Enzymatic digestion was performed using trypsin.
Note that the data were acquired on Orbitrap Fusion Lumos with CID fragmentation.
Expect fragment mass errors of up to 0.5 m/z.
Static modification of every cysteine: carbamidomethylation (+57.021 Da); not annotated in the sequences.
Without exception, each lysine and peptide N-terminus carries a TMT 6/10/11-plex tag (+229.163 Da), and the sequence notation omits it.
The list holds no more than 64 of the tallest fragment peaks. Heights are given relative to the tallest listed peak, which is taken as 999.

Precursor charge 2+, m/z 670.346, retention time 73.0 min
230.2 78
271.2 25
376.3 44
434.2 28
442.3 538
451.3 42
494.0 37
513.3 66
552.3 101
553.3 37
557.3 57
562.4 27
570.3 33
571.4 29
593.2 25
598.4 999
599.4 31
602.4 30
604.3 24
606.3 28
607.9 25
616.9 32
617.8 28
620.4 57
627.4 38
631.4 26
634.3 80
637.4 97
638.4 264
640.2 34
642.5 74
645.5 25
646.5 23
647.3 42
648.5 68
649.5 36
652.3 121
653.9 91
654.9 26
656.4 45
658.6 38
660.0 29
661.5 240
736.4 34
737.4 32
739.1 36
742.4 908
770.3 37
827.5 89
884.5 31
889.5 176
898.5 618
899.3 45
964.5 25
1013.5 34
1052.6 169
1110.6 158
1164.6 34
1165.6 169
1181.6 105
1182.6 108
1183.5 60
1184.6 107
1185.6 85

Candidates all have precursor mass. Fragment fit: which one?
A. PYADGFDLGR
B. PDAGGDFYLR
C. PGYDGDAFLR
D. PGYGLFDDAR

Option B, PDAGGDFYLR.

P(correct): 99%
Ion assignments: 598.4 y4+, 742.4 b6+, 898.5 y8+, 442.3 b2+, 661.5 p-H2O++, 889.5 b7+, 1165.6 b9+, 1052.6 b8+, 552.3 b4-H2O+, 827.5 y7+, 513.3 b3+, 899.3 y8+ iso1, 451.3 y3+, 627.4 b5+, 553.3 b4-H2O+ iso1, 1013.5 y9+, 570.3 b4+, 434.2 y3-NH3+, 271.2 y2-NH3+